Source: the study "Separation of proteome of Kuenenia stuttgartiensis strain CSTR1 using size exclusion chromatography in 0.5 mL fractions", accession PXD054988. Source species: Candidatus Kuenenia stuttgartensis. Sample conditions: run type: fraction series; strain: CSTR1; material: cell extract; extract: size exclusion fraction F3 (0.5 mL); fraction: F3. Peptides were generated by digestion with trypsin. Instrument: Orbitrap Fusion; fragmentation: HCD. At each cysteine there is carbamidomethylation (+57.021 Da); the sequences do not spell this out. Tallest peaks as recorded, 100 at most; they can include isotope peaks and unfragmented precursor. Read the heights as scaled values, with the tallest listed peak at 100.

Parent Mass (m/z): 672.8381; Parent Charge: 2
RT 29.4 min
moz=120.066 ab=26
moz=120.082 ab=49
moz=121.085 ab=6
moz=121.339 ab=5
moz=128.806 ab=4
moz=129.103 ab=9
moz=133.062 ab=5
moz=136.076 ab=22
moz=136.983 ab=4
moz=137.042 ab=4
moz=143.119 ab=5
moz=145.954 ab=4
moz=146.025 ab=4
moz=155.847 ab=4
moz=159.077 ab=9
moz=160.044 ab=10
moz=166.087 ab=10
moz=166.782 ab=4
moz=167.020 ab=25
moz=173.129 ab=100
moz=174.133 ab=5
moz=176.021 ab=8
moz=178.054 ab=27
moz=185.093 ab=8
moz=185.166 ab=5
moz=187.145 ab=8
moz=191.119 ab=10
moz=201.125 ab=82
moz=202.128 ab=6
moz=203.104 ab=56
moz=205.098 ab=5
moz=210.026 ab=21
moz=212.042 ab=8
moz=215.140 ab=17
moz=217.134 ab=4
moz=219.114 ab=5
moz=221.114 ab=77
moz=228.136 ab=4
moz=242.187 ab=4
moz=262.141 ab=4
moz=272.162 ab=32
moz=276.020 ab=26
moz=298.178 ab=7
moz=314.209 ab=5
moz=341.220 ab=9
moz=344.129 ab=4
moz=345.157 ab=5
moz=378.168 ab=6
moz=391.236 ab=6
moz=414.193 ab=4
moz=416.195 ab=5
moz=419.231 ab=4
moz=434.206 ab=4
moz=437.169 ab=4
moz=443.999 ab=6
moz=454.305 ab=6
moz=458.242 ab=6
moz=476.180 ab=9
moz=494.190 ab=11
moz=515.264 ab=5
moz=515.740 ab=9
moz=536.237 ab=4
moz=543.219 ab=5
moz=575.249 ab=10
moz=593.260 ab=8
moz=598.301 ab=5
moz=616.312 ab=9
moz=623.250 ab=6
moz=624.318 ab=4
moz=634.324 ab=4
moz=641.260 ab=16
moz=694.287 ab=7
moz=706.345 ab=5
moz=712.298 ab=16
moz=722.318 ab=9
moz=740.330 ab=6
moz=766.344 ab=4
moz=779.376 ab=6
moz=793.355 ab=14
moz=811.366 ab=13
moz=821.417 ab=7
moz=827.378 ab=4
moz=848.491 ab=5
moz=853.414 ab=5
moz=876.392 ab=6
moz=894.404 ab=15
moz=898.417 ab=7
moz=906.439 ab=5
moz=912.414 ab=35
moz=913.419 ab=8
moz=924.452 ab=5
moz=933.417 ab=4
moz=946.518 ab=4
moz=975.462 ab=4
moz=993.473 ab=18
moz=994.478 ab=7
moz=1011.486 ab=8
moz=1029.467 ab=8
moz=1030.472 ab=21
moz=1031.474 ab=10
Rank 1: TVAFGGTYDVITT
Estimated confidence: 99%
PTMs: none
Elemental formula: C61H93N13O21
Mass error: +0.6 ppm
Intensity explained: 56%
Backbone bonds with an ion: 8 of 12
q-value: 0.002
Species: Kuenenia stuttgartiensis
Labelled peaks: 120.066 = y_1; 221.114 = y_2; 201.125 = b_2; 272.162 = b_3; 419.231 = b_4; 634.324 = b_7; 912.414 = b_9; 1011.486 = b_10; 203.104 = y_2-H2O; 458.242 = b_5-H2O; 515.264 = b_6-H2O; 616.312 = b_7-H2O; 779.376 = b_8-H2O; 894.404 = b_9-H2O; 993.473 = b_10-H2O; 173.129 = a_2; 391.236 = a_4; 159.077 = internal GT; 187.145 = internal IT-CO; 191.119 = internal AF-CO; 205.098 = internal FG; 215.140 = internal IT; 219.114 = internal AF; 314.209 = internal VIT; 378.168 = internal YDV; 437.169 = internal GTYD; 120.082 = imm F; 136.076 = imm Y; 121.085 = imm F M+1; 174.133 = a_2 M+1; 202.128 = b_2 M+1; 913.419 = b_9 M+1; 994.478 = b_10-H2O M+1